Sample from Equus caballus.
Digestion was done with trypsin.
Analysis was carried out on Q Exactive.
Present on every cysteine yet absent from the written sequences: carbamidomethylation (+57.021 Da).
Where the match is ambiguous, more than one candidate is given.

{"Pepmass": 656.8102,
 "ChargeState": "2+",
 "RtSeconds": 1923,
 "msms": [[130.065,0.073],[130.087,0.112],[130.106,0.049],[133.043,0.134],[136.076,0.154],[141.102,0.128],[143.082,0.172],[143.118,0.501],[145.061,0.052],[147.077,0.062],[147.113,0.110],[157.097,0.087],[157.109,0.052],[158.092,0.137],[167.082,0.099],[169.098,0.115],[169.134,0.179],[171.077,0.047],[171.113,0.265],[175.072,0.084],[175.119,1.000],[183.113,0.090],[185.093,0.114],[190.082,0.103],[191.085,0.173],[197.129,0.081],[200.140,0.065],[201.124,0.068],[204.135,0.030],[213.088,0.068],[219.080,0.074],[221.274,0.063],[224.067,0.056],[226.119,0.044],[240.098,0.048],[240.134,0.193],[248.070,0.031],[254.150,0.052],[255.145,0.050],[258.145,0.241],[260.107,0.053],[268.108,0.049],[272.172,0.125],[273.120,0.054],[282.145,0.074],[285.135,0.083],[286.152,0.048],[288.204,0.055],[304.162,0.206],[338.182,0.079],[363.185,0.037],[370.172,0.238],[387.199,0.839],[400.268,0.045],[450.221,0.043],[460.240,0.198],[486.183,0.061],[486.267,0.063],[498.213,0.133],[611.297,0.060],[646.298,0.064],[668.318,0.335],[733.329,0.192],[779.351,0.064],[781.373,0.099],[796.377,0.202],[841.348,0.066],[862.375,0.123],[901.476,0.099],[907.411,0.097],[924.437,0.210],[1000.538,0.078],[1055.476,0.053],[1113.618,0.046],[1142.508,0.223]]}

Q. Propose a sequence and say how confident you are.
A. AVSMQQGLCYR (99%)

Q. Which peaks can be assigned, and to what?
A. 133.043 is imm C(cam); 136.076 is imm Y; 143.118 is a2; 157.109 is y1-H2O; 158.092 is y1-NH3; 171.113 is b2; 175.119 is y1; 191.085 is internal SM-CO; 219.080 is internal SM; 240.134 is b3-H2O; 258.145 is b3; 260.107 is internal MQ; 338.182 is y2; 498.213 is y3; 611.297 is y4; 668.318 is y5; 779.351 is y6-NH3; 796.377 is y6; 907.411 is y7-NH3; 924.437 is y7; 1055.476 is y8; 1142.508 is y9

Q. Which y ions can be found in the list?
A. y1, y2, y3, y4, y5, y6, y7, y8 and y9.